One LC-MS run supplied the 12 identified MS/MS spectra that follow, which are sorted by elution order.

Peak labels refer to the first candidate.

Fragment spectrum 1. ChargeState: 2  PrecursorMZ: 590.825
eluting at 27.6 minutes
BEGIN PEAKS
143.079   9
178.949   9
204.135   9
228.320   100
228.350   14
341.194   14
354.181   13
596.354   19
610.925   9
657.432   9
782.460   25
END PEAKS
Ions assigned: 782.46 y8 | 596.35 y6 | 341.19 y3 | 204.14 y2
Matches: {"AGGNVSVVGVHGK": "90%"}
Explained intensity: 29% | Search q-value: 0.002 | Organism: Kingella kingae | Residues the ladder does not order: A1-V5, S6-V7, V8-V10, G12-K13

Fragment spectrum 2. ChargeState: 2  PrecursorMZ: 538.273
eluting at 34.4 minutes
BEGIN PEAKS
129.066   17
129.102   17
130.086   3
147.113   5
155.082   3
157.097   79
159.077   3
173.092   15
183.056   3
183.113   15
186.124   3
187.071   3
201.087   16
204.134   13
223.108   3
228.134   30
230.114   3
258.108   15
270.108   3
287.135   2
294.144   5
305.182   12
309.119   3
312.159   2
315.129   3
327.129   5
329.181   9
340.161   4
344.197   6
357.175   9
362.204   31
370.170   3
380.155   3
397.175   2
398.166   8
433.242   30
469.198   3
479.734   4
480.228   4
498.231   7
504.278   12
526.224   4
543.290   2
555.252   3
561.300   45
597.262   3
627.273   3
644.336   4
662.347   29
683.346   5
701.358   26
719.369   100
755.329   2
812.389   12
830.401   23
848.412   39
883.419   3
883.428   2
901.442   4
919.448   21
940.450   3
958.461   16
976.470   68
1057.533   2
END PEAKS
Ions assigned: 719.37 y9 | 157.10 b2 | 976.47 y12 | 561.30 y7 | 848.41 y10 | 362.20 y4 | 433.24 y5 | 228.13 b3 | 662.35 y8 | 701.36 y9-H2O | 830.40 y10-H2O | 919.45 y11 | 129.10 a2 | 129.07 GA internal | 201.09 AE internal | 958.46 y12-H2O | 258.11 GAE internal | 173.09 AE-CO internal | 204.13 y2 | 504.28 y6 | 305.18 y3 | 329.18 a4 | 357.18 b4 | 344.20 y4-H2O | 147.11 y1 | 479.73 y12-H2O^2 | 480.23 y12-NH3^2 | 901.44 y11-H2O | 644.34 y8-H2O | 315.13 GAEG internal | 230.11 TGA internal | 186.12 y2-H2O | 130.09 y1-NH3 | 187.07 EG internal | 159.08 GT internal | 543.29 y7-H2O | 287.14 GTGA internal
Matches: {"VGAEGTGAAGTGK": "99%"}
Explained intensity: 86% | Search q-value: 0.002 | Organism: Kingella kingae | Residues the ladder does not order: none

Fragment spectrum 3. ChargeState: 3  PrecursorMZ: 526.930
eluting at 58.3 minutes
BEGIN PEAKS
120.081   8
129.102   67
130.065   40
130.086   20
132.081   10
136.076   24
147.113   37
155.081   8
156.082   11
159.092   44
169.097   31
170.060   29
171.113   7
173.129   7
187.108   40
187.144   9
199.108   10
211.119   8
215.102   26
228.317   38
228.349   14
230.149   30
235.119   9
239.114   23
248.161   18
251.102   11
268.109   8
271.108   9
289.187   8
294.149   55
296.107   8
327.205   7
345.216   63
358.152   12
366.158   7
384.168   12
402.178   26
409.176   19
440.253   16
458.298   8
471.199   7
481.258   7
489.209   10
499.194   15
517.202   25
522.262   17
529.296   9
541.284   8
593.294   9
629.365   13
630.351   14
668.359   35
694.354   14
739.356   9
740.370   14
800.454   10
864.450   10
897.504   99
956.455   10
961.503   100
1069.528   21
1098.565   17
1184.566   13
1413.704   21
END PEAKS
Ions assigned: 961.50 y9 | 897.50 y9-CH4SO | 129.10 y1-H2O | 294.15 y2 | 187.11 a2 | 147.11 y1 | 230.15 y2-CH4SO | 215.10 b2 | 402.18 YTH internal | 517.20 DYTH internal | 136.08 Y immonium | 1413.70 y13-CH4SO | 130.09 y1-NH3 | 409.18 y3 | 522.26 y4 | 1098.57 y10 | 440.25 PGITA internal | 694.35 y6 | 630.35 y6-CH4SO | 384.17 YTH-H2O internal | 800.45 y8-CH4SO | 864.45 y8 | 529.30 y5-CH4SO | 739.36 y13^2 | 593.29 y5 | 481.26 y9^2
Matches: {"VDYTHPGITAIDM[Oxidation]K as its M+2 isotope": "99%"}
Explained intensity: 54% | Organism: Kingella kingae | Residues the ladder does not order: Y3-T4, G7-I8

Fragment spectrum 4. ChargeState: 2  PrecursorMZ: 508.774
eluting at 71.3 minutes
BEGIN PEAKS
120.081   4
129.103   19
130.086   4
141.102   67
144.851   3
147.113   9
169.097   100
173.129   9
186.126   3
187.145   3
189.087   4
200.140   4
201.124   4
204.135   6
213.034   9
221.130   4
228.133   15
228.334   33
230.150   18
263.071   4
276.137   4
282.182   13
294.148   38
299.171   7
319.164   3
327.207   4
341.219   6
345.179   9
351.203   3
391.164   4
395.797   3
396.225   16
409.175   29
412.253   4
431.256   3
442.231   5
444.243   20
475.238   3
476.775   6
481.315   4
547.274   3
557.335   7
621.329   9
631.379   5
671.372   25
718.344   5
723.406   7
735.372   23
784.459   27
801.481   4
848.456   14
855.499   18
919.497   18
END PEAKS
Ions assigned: 169.10 b2 | 141.10 a2 | 294.15 y2 | 409.18 y3 | 784.46 y7-CH4SO | 671.37 y6-CH4SO | 735.37 y6 | 444.24 y4-CH4SO | 129.10 y1-H2O | 855.50 y8-CH4SO | 230.15 y2-CH4SO | 919.50 y8 | 396.23 b4 | 228.13 IN internal | 848.46 y7 | 282.18 b3 | 147.11 y1 | 621.33 y5 | 345.18 y3-CH4SO | 723.41 b7 | 557.34 y5-CH4SO | 299.17 AIN internal | 341.22 INL internal | 476.78 precursor-CH4SO^2 | 442.23 NLVD internal | 718.34 y6-NH3 | 276.14 y2-H2O | 130.09 y1-NH3 | 391.16 y3-H2O | 412.25 AINL internal | 200.14 IN-CO internal | 263.07 DM[Oxidation] internal
Matches: {"PAINLVDM[Oxidation]K": "99%"}
Explained intensity: 82% | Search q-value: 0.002 | Organism: Kingella kingae | Residues the ladder does not order: L5-V6

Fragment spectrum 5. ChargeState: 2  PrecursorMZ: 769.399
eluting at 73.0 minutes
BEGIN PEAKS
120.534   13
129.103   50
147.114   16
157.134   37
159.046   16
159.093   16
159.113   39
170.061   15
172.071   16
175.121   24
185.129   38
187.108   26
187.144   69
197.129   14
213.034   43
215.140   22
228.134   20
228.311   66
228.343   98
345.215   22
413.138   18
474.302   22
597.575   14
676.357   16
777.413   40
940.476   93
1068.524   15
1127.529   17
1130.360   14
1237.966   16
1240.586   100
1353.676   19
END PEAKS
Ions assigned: 1240.59 y11 | 940.48 y8 | 777.41 y7 | 185.13 b2 | 157.13 a2 | 175.12 y1 | 474.30 y4 | 1353.68 y12 | 676.36 y6 | 1068.52 y9
Matches: {"ALLN[Deamidated]GQYTSDSVIR": "90%"}
Explained intensity: 39% | Organism: Kingella kingae | Residues the ladder does not order: A1-L2, N4-G5, S9-D10, S11-I13

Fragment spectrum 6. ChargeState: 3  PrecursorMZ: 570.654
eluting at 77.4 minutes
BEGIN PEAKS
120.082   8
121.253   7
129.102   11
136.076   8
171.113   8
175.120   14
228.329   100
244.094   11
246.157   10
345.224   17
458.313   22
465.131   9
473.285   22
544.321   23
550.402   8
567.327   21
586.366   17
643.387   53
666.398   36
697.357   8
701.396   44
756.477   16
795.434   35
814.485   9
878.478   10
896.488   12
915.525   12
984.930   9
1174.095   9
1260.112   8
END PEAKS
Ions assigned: 701.40 y6 | 666.40 b6 | 795.43 b7 | 458.31 y4 | 567.33 b5 | 586.37 y5 | 345.22 y3 | 175.12 y1 | 915.53 y8 | 896.49 b8 | 244.09 N[Deamidated]Q internal | 246.16 y2 | 878.48 b8-H2O | 814.49 y7 | 171.11 AV internal
Matches: {"LRPEAVETLN[Deamidated]QLVAR": "95%"}
Explained intensity: 48% | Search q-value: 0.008 | Organism: Kingella kingae | Residues the ladder does not order: L1-A5

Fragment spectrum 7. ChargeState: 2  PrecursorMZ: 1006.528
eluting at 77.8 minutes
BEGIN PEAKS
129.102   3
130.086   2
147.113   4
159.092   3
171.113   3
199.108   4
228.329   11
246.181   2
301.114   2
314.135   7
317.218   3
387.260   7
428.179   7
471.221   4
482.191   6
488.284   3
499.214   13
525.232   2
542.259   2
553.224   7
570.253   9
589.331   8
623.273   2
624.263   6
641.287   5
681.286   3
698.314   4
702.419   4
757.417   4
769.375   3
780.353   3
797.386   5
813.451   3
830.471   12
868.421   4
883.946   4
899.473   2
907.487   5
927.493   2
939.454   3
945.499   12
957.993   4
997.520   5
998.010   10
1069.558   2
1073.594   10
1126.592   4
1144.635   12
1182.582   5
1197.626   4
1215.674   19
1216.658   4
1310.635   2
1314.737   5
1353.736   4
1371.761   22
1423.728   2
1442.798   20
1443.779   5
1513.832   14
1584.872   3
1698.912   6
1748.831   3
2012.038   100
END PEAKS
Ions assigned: 2012.04 precursor | 1371.76 y14 | 1442.80 y15 | 1215.67 y12 | 1513.83 y16 | 499.21 b5 | 830.47 y8 | 945.50 y9 | 1144.64 y11 | 1073.59 y10 | 998.01 precursor-NH3^2 | 570.25 b6 | 589.33 y6 | 428.18 b4 | 553.22 b6-NH3 | 314.14 b3 | 1698.91 y18 | 482.19 b5-NH3 | 624.26 b7-NH3 | 641.29 b7 | 797.39 b9 | 997.52 precursor-H2O^2 | 1182.58 b13 | 1314.74 y13 | 883.95 b19^2 | 702.42 y7 | 147.11 y1 | 957.99 y20^2 | 868.42 b10 | 199.11 b2 | 471.22 a5 | 1353.74 y14-H2O | 698.31 b8 | 757.42 y16^2 | 488.28 y5 | 1584.87 y17 | 813.45 y8-NH3 | 780.35 b9-NH3 | 939.45 b11 | 171.11 a2 | 317.22 y3 | 681.29 b8-NH3 | 129.10 y1-H2O | 542.26 a6 | 623.27 b7-H2O | 927.49 y9-H2O | 1423.73 b15 | 130.09 y1-NH3 | 246.18 y2 | 301.11 DNA internal | 1310.64 b14
Matches: {"PTDNAAAGVAAKDQITGNAVK": "99%"}
Explained intensity: 88% | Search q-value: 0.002 | Organism: Kingella kingae | Residues the ladder does not order: G17-N18

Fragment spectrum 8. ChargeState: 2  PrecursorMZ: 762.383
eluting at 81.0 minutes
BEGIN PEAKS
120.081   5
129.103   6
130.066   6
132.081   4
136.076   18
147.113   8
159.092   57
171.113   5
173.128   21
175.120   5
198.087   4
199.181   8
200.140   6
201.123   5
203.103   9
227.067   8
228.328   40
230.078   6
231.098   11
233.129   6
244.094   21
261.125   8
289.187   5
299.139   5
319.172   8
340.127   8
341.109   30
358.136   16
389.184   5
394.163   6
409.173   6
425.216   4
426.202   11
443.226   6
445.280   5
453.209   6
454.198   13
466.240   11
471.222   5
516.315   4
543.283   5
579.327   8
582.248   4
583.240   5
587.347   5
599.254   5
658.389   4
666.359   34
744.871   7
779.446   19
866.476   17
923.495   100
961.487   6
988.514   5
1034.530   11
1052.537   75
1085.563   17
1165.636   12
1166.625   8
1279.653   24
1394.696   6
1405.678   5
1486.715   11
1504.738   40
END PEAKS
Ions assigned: 923.50 y9 | 1052.54 y10 | 666.36 y6 | 341.11 b3-NH3 | 1279.65 y12 | 244.09 b2 | 173.13 SI-CO internal | 779.45 y7 | 866.48 y8 | 358.14 b3 | 454.20 b4-NH3 | 1165.64 y11 | 1034.53 y10-H2O | 466.24 y4 | 340.13 b3-H2O | 227.07 b2-NH3 | 579.33 y5 | 319.17 y3 | 443.23 a4 | 230.08 DN internal | 1394.70 y13 | 453.21 b4-H2O | 120.08 F immonium | 471.22 b4 | 583.24 b5-NH3 | 201.12 SI internal | 175.12 y1 | 582.25 b5-H2O
Matches: {"QDNLEGSISLFGSR as its M+1 isotope": "99%"}
Explained intensity: 57% | Organism: Kingella kingae | Residues the ladder does not order: G12-S13

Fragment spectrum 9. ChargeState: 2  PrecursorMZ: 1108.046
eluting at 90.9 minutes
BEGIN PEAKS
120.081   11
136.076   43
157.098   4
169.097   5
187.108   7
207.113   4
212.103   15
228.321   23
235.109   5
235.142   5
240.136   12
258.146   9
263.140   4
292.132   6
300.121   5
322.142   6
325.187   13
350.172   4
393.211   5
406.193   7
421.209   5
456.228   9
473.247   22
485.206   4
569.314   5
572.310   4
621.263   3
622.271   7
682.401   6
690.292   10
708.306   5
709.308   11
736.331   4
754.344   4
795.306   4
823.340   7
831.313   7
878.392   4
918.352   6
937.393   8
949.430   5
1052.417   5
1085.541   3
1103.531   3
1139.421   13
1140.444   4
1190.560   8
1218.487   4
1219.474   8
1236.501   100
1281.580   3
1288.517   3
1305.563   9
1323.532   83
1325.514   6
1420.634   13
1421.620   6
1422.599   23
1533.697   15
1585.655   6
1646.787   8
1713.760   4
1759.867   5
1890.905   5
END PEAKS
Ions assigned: 473.25 y5 | 212.10 b2 | 1533.70 y16 | 325.19 b3 | 1420.63 y15 | 456.23 b4 | 1190.56 y13 | 1646.79 y17 | 682.40 b6 | 1759.87 y18 | 1890.91 y19 | 569.31 b5 | 572.31 y6 | 1103.53 y12
Matches: {"PNIMLLLDDSGSMGAQVPGSGR": "99%"}
Explained intensity: 20% | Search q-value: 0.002 | Organism: Kingella kingae | Residues the ladder does not order: P1-N2, G11-Q16, P18-R22

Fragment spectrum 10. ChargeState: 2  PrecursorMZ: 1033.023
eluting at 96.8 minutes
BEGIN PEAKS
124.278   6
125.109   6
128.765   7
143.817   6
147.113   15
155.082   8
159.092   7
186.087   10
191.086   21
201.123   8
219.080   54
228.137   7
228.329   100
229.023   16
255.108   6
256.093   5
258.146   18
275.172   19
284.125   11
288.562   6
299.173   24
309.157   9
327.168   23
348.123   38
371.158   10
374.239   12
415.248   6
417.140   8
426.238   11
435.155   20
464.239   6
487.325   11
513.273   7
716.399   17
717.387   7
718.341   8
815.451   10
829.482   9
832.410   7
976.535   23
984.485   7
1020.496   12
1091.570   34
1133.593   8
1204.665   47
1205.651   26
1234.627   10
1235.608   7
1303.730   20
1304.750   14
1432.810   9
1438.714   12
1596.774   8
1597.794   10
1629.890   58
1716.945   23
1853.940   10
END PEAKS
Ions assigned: 1629.89 y14 | 219.08 b2 | 1204.67 y10 | 348.12 b3 | 1091.57 y9 | 976.54 y8 | 327.17 PTQ internal | 1716.95 y15 | 191.09 a2 | 435.16 b4 | 1303.73 y11 | 275.17 y2 | 258.15 y2-NH3 | 716.40 y6 | 147.11 y1 | 374.24 y3 | 487.33 y4 | 284.13 b3-CH4SO | 426.24 PTQV internal | 1853.94 b17-CH4SO | 815.45 y14^2 | 371.16 b4-CH4SO | 829.48 y7 | 309.16 PTQ-H2O internal | 155.08 b2-CH4SO | 417.14 b4-H2O | 228.14 QV internal
Matches: {"M[Oxidation]AESPTQVLDFLNDLVQK as its M+1 isotope": "99%"}
Explained intensity: 59% | Organism: Kingella kingae | Residues the ladder does not order: M1-A2, P5-Q7, N13-D14

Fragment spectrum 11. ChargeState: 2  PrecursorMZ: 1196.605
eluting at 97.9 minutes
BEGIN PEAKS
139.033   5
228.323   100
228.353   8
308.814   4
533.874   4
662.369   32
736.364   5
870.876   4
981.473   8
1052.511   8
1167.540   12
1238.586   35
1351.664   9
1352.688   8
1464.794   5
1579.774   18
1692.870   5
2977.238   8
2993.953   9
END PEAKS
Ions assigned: 1238.59 y12 | 662.37 y6 | 1579.77 y15 | 1167.54 y11 | 1351.66 y13 | 981.47 y9 | 1052.51 y10 | 1692.87 y16
Matches: {"LEVSEAALDLIADAGFDPVYGAR": "90%"}
Explained intensity: 44% | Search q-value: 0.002 | Organism: Kingella kingae | Residues the ladder does not order: L1-A7, D9-L10, G15-D17, P18-R23

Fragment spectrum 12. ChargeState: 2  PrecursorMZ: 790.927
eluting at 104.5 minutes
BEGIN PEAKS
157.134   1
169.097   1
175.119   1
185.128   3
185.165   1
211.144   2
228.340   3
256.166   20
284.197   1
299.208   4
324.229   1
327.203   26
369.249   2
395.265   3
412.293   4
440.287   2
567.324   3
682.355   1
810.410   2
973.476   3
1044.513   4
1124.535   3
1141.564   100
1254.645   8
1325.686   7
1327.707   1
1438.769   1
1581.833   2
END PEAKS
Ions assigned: 1141.56 y9 | 327.20 b4 | 256.17 b3 | 1254.65 y10 | 1325.69 y11 | 1044.51 y8 | 299.21 a4 | 412.29 a5 | 973.48 y7 | 1124.54 y9-NH3 | 185.13 AI internal | 567.32 y4 | 395.27 IALP internal | 440.29 b5 | 810.41 y6 | 211.14 LP internal | 369.25 AIAL internal | 169.10 PA internal | 1438.77 y12 | 175.12 y1 | 682.36 y5 | 157.13 AI-CO internal
Matches: {"AAIALPAYQDYTKR": "99%"}
Explained intensity: 96% | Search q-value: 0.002 | Organism: Kingella kingae | Residues the ladder does not order: Y11-K13

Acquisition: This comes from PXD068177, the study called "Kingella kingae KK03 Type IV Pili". Species of origin: Kingella kingae PYKK081. The proteins underwent trypsin digestion. Instrument used: Orbitrap Exploris 480.